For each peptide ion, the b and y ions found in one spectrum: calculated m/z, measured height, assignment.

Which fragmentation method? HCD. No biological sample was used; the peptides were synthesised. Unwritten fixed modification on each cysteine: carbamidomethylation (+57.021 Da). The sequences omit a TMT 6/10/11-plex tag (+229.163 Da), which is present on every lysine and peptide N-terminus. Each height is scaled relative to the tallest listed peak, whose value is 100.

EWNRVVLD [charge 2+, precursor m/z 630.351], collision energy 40
mz:408.222, rel:100, ann:b4 2+
mz:359.213, rel:65, ann:b1
mz:457.756, rel:36, ann:b5 2+
mz:507.290, rel:35, ann:b6 2+
mz:545.292, rel:35, ann:b2
mz:901.489, rel:28, ann:y7
mz:563.832, rel:25, ann:b7 2+
mz:247.129, rel:24, ann:y2
mz:659.335, rel:19, ann:b3
mz:601.367, rel:9, ann:y5
mz:715.410, rel:7, ann:y6
mz:914.505, rel:7, ann:b5
mz:815.436, rel:6, ann:b4
mz:346.197, rel:5, ann:y3

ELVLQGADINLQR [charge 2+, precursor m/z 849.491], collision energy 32
mz:643.389, rel:100, ann:y5
mz:571.365, rel:89, ann:b3
mz:472.297, rel:77, ann:b2
mz:1127.617, rel:73, ann:y10
mz:359.213, rel:69, ann:b1
mz:1055.593, rel:67, ann:b8
mz:886.474, rel:54, ann:y8
mz:684.449, rel:51, ann:b4
mz:1014.533, rel:43, ann:y9
mz:812.508, rel:41, ann:b5
mz:1226.685, rel:41, ann:y11
mz:1339.769, rel:38, ann:y12
mz:175.119, rel:36, ann:y1
mz:940.567, rel:13, ann:b7
mz:1282.720, rel:12, ann:b10
mz:869.529, rel:11, ann:b6
mz:1168.677, rel:11, ann:b9
mz:758.416, rel:9, ann:y6
mz:829.453, rel:8, ann:y7
mz:303.178, rel:7, ann:y2
mz:530.305, rel:7, ann:y4
mz:1395.804, rel:6, ann:b11
mz:416.262, rel:4, ann:y3

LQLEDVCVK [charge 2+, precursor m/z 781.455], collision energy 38
mz:828.466, rel:100, ann:b5
mz:471.313, rel:89, ann:b2
mz:376.276, rel:87, ann:y1
mz:343.254, rel:86, ann:b1
mz:734.443, rel:63, ann:y4
mz:635.375, rel:56, ann:y3
mz:584.397, rel:31, ann:b3
mz:475.344, rel:30, ann:y2
mz:713.440, rel:30, ann:b4
mz:849.470, rel:26, ann:y5
mz:927.535, rel:26, ann:b6
mz:978.513, rel:22, ann:y6
mz:1087.566, rel:20, ann:b7
mz:1091.597, rel:17, ann:y7
mz:1219.655, rel:12, ann:y8
mz:1186.634, rel:8, ann:b8

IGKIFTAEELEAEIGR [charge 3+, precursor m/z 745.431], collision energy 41
mz:724.432, rel:100, ann:b9 2+
mz:345.224, rel:87, ann:y3
mz:545.304, rel:71, ann:y5
mz:175.119, rel:64, ann:y1
mz:659.910, rel:63, ann:b8 2+
mz:379.270, rel:52, ann:b3 2+
mz:509.347, rel:46, ann:b5 2+
mz:559.871, rel:46, ann:b6 2+
mz:343.254, rel:41, ann:b1
mz:435.812, rel:40, ann:b4 2+
mz:595.389, rel:35, ann:b7 2+
mz:845.495, rel:34, ann:b11 2+
mz:780.974, rel:31, ann:b10 2+
mz:787.431, rel:27, ann:y7
mz:674.347, rel:24, ann:y6
mz:916.473, rel:22, ann:y8
mz:946.520, rel:22, ann:y15 2+
mz:232.140, rel:21, ann:y2
mz:1116.553, rel:20, ann:y10
mz:1217.601, rel:19, ann:y11
mz:400.276, rel:14, ann:b2
mz:1045.516, rel:14, ann:y9
mz:1364.669, rel:13, ann:y12
mz:474.267, rel:12, ann:y4
mz:881.014, rel:10, ann:b12 2+
mz:945.535, rel:8, ann:b13 2+
mz:757.534, rel:6, ann:b3
mz:1030.588, rel:6, ann:b15 2+
mz:870.618, rel:4, ann:b4
mz:1477.753, rel:4, ann:y13
mz:918.009, rel:3, ann:y14 2+
mz:1017.686, rel:1, ann:b5

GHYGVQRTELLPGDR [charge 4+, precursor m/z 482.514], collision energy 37
mz:444.220, rel:100, ann:y4
mz:629.331, rel:100, ann:b9 2+
mz:424.251, rel:56, ann:b2
mz:670.868, rel:43, ann:y12 2+
mz:685.873, rel:43, ann:b10 2+
mz:175.119, rel:31, ann:y1
mz:222.614, rel:26, ann:y4 2+
mz:419.889, rel:23, ann:b9 3+
mz:347.167, rel:18, ann:y3
mz:212.629, rel:11, ann:b2 2+
mz:287.192, rel:11, ann:b1
mz:752.399, rel:11, ann:y13 2+
mz:322.671, rel:10, ann:b4 2+
mz:592.823, rel:10, ann:y10 2+
mz:642.357, rel:9, ann:y11 2+
mz:557.304, rel:6, ann:y5
mz:742.415, rel:6, ann:b11 2+
mz:457.584, rel:5, ann:b10 3+
mz:644.335, rel:4, ann:b4
mz:670.388, rel:4, ann:y6
mz:743.404, rel:4, ann:b5
mz:294.161, rel:3, ann:b3 2+
mz:514.285, rel:3, ann:b7 2+
mz:900.479, rel:3, ann:y8
mz:376.875, rel:2, ann:b8 3+
mz:436.235, rel:2, ann:b6 2+
mz:528.793, rel:2, ann:y9 2+
mz:564.809, rel:2, ann:b8 2+
mz:587.314, rel:2, ann:b3
mz:290.146, rel:1, ann:y2
mz:372.206, rel:1, ann:b5 2+
mz:799.431, rel:1, ann:y7

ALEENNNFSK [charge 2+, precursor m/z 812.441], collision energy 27
mz:301.207, rel:100, ann:b1
mz:543.334, rel:90, ann:b3
mz:414.291, rel:86, ann:b2
mz:463.308, rel:67, ann:y2
mz:376.276, rel:62, ann:y1
mz:672.377, rel:62, ann:b4
mz:952.505, rel:52, ann:y6
mz:1081.548, rel:46, ann:y7
mz:1210.590, rel:38, ann:y8
mz:610.376, rel:37, ann:y3
mz:1323.674, rel:33, ann:y9
mz:838.462, rel:31, ann:y5
mz:724.419, rel:28, ann:y4
mz:1014.505, rel:26, ann:b7
mz:786.419, rel:24, ann:b5
mz:900.462, rel:23, ann:b6

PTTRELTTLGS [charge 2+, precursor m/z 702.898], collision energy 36
mz:565.324, rel:100, ann:b8 2+
mz:621.866, rel:88, ann:b9 2+
mz:650.377, rel:86, ann:b10 2+
mz:407.735, rel:31, ann:b5 2+
mz:514.801, rel:25, ann:b7 2+
mz:529.318, rel:20, ann:b3
mz:163.071, rel:19, ann:y2
mz:464.277, rel:15, ann:b6 2+
mz:1129.641, rel:13, ann:b8
mz:276.155, rel:12, ann:y3
mz:428.271, rel:12, ann:b2
mz:1078.574, rel:9, ann:y10
mz:106.050, rel:7, ann:y1
mz:977.526, rel:7, ann:y9
mz:1028.594, rel:7, ann:b7
mz:377.203, rel:5, ann:y4
mz:876.479, rel:5, ann:y8
mz:927.546, rel:5, ann:b6
mz:814.462, rel:4, ann:b5
mz:327.223, rel:2, ann:b1
mz:1242.725, rel:2, ann:b9